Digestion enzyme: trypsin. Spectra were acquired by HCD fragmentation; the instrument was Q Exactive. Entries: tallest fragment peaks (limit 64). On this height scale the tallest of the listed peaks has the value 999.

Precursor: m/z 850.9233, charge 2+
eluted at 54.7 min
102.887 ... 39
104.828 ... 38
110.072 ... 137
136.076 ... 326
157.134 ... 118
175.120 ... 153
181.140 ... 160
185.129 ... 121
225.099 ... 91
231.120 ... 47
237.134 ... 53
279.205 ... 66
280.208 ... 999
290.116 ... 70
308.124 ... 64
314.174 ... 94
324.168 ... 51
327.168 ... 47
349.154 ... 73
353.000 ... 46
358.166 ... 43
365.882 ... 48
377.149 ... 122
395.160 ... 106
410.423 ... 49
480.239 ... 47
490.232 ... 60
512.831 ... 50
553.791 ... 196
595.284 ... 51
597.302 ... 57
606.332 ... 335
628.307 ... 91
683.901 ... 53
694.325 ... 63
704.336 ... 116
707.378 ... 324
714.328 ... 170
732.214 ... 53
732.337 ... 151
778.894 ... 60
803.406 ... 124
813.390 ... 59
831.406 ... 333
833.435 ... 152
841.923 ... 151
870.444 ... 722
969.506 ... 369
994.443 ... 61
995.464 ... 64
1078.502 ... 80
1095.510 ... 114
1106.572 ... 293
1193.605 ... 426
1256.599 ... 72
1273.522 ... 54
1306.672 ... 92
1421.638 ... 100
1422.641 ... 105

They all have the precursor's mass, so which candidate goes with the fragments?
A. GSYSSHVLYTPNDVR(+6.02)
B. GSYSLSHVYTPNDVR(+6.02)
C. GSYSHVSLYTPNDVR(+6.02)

Choice B, GSYSLSHVYTPNDVR(+6.02). Tally of matched b and y ions: 12 for A, 19 for B and 12 for C.

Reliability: 0.99
Assigned peaks: y(2) 280.208; y(7) 870.444; y(10) 1193.605; y(8) 969.506; y(5) 606.332; b(8) 831.406; immonium Y 136.076; y(6) 707.378; y(9) 1106.572; y(9) 2+ 553.791; b(7)-H2O 714.328; y(1) 181.140; prec-H2O 2+ 841.923; b(7) 732.337; immonium H 110.072; a(8) 803.406; b(4)-H2O 377.149; a(7) 704.336; b(10) 1095.510; b(4) 395.160; b(13) 13C 1422.641; b(13) 1421.638; y(11) 1306.672; SH internal 225.099; b(3)-H2O 290.116; b(3) 308.124; b(5)-H2O 490.232; y(13) 2+ 778.894; b(8)-H2O 813.390; y(10) 2+ 597.302; HV internal 237.134; SHV internal 324.168; b(6) 595.284